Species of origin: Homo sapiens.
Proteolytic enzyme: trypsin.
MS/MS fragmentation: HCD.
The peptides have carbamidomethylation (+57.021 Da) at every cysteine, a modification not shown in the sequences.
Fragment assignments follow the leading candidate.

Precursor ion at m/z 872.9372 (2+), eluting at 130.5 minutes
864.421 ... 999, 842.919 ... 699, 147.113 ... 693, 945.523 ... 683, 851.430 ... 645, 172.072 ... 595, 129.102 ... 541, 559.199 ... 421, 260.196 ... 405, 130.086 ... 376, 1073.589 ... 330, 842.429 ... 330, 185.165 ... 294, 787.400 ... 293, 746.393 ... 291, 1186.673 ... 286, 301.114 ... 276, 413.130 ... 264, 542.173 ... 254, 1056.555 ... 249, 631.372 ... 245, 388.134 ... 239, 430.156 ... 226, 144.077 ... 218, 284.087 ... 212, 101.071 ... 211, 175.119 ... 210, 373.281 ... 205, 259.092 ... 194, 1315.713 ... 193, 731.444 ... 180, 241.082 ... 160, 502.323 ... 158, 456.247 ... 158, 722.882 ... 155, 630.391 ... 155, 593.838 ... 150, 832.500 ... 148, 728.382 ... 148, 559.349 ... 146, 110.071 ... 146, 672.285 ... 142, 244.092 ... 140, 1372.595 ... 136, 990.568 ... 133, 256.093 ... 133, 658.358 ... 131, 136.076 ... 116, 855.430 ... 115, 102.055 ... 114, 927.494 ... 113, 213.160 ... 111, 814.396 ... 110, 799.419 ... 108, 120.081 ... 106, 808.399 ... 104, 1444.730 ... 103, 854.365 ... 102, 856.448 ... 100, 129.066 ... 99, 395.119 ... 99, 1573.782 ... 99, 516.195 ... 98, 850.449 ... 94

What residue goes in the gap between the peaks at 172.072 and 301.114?
A residue mass of 129.043, that of glutamate (E), matches the observed gap of 129.042.

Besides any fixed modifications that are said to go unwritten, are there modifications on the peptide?
Yes, as follows: carbamylation on the N-terminus.

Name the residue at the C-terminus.
K, lysine.

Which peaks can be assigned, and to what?
147.11 -> y1; 260.20 -> y2; 373.28 -> y3; 502.32 -> y4; 631.37 -> y5; 746.39 -> y6; 945.52 -> y8; 1073.59 -> y9; 1186.67 -> y10; 593.84 -> y10^2+; 1315.71 -> y11; 658.36 -> y11^2+; 722.88 -> y12^2+; 1573.78 -> y13; 787.40 -> y13^2+; 172.07 -> b1; 301.11 -> b2; 430.16 -> b3; 559.20 -> b4; 672.29 -> b5; 1372.60 -> b11; 129.10 -> y1-H2O; 130.09 -> y1-NH3; 728.38 -> y6-H2O; 1056.56 -> y9-NH3; 284.09 -> b2-NH3; 413.13 -> b3-NH3; 542.17 -> b4-NH3; 144.08 -> a1; 864.42 -> p-NH3^2+; 241.08 -> EE-H2O internal; 259.09 -> EE internal; 388.13 -> EEE internal; 101.07 -> Imm-Q; 102.06 -> Imm-E

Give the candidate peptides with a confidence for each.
{"(carb)-QEEELQAKDEELLK": 0.99}

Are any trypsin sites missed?
1 missed, following K8.